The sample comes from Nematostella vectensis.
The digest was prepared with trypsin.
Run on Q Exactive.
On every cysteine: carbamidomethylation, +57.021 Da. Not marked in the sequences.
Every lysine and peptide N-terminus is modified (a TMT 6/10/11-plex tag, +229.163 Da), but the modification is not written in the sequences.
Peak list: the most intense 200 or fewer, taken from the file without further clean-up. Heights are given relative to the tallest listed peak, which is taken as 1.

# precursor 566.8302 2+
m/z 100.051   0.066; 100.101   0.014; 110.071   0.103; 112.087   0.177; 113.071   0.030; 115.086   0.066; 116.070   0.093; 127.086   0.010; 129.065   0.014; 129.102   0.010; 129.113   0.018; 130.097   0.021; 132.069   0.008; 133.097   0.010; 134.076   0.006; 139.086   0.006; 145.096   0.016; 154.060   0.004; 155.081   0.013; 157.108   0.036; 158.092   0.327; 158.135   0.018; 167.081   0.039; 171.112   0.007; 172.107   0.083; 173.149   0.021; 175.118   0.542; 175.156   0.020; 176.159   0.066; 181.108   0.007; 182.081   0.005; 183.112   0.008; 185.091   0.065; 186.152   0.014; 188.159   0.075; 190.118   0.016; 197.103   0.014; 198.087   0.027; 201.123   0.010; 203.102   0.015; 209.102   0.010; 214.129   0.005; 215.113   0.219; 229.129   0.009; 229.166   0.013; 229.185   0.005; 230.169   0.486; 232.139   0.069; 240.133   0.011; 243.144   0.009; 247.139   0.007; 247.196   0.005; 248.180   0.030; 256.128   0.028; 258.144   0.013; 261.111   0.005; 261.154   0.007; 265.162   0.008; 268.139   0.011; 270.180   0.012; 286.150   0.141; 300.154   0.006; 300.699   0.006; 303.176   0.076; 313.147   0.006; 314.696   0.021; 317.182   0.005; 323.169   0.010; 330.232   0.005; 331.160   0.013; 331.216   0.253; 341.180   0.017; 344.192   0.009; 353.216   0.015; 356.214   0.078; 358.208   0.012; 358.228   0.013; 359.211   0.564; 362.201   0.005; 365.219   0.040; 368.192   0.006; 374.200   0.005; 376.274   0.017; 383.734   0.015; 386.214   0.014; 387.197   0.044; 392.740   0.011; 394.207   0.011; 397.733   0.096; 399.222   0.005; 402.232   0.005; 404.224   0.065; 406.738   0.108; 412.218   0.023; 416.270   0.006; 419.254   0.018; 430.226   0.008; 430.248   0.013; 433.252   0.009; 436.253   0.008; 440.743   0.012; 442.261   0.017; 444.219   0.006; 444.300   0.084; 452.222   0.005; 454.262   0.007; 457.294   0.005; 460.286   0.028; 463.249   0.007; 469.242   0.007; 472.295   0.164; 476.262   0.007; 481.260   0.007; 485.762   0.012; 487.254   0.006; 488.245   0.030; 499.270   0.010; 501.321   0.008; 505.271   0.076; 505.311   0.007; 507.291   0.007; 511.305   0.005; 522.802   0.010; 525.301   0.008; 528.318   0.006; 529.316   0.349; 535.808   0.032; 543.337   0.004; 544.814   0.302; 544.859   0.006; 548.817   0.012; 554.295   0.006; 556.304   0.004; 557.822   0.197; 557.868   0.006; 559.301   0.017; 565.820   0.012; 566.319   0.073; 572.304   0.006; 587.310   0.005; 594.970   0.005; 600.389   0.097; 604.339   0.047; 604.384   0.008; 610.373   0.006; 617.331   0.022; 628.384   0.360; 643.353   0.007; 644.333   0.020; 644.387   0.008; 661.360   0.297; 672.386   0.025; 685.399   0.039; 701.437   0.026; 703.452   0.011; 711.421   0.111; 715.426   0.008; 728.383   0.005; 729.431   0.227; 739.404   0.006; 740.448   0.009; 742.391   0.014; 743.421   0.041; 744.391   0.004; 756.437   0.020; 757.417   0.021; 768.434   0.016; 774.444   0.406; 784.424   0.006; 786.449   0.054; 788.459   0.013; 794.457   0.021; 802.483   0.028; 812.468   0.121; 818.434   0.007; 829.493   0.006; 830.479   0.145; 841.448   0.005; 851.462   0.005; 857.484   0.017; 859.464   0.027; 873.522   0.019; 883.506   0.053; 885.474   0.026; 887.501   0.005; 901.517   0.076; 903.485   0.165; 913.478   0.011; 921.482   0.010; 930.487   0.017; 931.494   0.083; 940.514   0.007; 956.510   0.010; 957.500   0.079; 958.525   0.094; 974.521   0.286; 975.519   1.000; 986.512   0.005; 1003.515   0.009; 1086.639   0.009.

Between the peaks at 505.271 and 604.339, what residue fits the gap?
The observed gap, 99.068, agrees with the residue mass of valine (V), 99.068.

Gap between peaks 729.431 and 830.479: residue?
They sit 101.048 apart, and that matches threonine (T) (residue mass 101.048).

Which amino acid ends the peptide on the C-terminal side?
R, arginine.

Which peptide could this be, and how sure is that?
EIGVTTAGR
Estimated probability: 99%

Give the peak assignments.
175.118 -> y1, 232.139 -> y2, 303.176 -> y3, 404.224 -> y4, 505.271 -> y5, 604.339 -> y6, 661.360 -> y7, 774.444 -> y8, 359.211 -> b1, 472.295 -> b2, 529.316 -> b3, 628.384 -> b4, 729.431 -> b5, 830.479 -> b6, 901.517 -> b7, 157.108 -> y1-H2O, 158.092 -> y1-NH3, 214.129 -> y2-H2O, 215.113 -> y2-NH3, 286.150 -> y3-NH3, 386.214 -> y4-H2O, 387.197 -> y4-NH3, 488.245 -> y5-NH3, 587.310 -> y6-NH3, 643.353 -> y7-H2O, 644.333 -> y7-NH3, 756.437 -> y8-H2O, 757.417 -> y8-NH3, 511.305 -> b3-H2O, 610.373 -> b4-H2O, 711.421 -> b5-H2O, 812.468 -> b6-H2O, 883.506 -> b7-H2O, 331.216 -> a1, 444.300 -> a2, 501.321 -> a3, 600.389 -> a4, 701.437 -> a5, 802.483 -> a6, 873.522 -> a7, 557.822 -> p-H2O^2, 129.065 -> AG internal, 171.112 -> IG internal, 183.112 -> VT-H2O internal, 185.091 -> TT-H2O internal, 201.123 -> VT internal, 203.102 -> TT internal, 240.133 -> GVT-H2O internal, 258.144 -> GVT internal, 270.180 -> IGV internal, 331.160 -> TTAG internal, 112.087 -> imm R-NH3, 129.113 -> imm R, 230.169 -> intact tag

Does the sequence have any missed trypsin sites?
No missed cleavages.

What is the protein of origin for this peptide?
18 kDa Sin3-associated polypeptide (NEMVEDRAFT_v1g226633, A7RY60), residues 101 to 109.

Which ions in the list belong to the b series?
b1, b2, b3, b4, b5, b6 and b7.

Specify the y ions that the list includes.
y1, y2, y3, y4, y5, y6, y7 and y8.